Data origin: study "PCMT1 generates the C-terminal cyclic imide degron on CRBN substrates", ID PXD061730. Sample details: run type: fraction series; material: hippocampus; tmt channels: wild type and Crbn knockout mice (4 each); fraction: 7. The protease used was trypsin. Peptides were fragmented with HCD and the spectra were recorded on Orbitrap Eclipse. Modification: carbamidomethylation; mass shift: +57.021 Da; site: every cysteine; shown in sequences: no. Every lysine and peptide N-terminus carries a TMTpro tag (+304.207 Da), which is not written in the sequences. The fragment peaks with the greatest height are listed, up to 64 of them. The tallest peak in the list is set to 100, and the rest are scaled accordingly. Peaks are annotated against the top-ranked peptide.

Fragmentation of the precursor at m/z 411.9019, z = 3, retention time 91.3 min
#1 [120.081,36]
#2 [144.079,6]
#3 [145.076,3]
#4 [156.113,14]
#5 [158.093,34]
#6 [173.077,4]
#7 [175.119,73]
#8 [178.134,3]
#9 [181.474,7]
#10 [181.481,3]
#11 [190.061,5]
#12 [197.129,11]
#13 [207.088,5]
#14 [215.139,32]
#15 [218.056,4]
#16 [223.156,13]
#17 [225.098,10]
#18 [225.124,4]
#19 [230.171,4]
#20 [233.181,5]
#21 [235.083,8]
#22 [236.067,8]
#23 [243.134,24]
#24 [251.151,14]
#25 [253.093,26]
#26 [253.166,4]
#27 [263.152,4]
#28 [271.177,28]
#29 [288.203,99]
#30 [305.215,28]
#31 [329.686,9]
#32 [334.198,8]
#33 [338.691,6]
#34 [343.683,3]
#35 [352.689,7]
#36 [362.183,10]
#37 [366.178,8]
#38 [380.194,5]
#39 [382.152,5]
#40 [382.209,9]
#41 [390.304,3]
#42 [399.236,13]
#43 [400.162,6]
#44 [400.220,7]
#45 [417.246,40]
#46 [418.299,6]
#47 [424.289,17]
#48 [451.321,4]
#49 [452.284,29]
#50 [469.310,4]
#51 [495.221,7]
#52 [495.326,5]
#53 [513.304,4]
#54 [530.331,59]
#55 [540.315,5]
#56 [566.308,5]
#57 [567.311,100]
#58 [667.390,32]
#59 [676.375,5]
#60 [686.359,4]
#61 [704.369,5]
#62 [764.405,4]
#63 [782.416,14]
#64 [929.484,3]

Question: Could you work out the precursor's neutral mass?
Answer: Multiplying (m/z − 1.00728) by 3 gives a neutral mass of 1232.684 Da.

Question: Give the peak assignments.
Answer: 175.119 (y(1) +R); 288.203 (y(2) +I); 417.246 (y(3) +E); 530.331 (y(4) +L); 667.390 (y(5) +H); 334.198 (y(5)(2+)); 782.416 (y(6) +D); 452.284 (b(1) +F); 567.311 (b(2) +D); 704.369 (b(3) +H); 352.689 (b(3)(2+)); 158.093 (y(1)-NH3); 271.177 (y(2)-NH3); 399.236 (y(3)-H2O); 400.220 (y(3)-NH3); 513.304 (y(4)-NH3); 764.405 (y(6)-H2O); 686.359 (b(3)-H2O); 343.683 (b(3)-H2O(2+)); 424.289 (a(1)); 676.375 (a(3)); 215.139 (int LE-CO); 223.156 (int HL-CO); 225.098 (int DH-CO); 225.124 (int LE-H2O); 243.134 (int LE); 251.151 (int HL); 253.093 (int DH); 362.183 (int HLE-H2O); 366.178 (int DHL); 380.194 (int HLE); 495.221 (int DHLE); 120.081 (imm F); 305.215 (intact tag)

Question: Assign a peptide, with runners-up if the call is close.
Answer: {"FDHLEIR": "99%"}

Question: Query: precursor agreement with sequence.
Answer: Error in ppm: 0.0 (calculated m/z 411.9019).

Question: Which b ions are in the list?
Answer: b1, b2 and b3.